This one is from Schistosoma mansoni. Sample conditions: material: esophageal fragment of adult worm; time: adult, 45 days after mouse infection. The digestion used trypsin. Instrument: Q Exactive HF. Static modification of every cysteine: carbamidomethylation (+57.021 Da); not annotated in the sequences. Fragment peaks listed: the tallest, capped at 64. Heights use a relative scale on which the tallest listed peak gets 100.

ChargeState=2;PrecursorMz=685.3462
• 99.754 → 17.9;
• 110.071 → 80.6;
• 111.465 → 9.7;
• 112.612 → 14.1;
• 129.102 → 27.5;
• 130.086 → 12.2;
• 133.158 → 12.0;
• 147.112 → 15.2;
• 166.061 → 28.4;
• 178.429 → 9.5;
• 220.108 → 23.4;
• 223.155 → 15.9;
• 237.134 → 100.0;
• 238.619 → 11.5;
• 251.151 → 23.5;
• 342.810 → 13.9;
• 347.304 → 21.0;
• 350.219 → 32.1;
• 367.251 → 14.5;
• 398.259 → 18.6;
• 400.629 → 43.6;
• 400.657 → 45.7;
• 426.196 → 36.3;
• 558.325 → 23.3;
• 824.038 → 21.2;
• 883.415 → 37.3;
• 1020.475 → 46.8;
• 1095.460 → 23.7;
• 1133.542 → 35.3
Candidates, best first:
* VHIHGQTGYTEK, highly likely, 90%
Modified residues: none
Chemical formula: C60H92N18O19
Precursor mass error: -0.6 ppm
Share of listed intensity explained: 48%
Precursor neutral mass: 1368.678 Da
Order not fixed by the main ion series: V1-H2, G5-E11
Peak labels:
y1	147.112
y8	883.415
y9	1020.475
b2	237.134
b3	350.219
y1-H2O	129.102
y1-NH3	130.086
int. HI-CO	223.155
int. HI	251.151
immonium H	110.071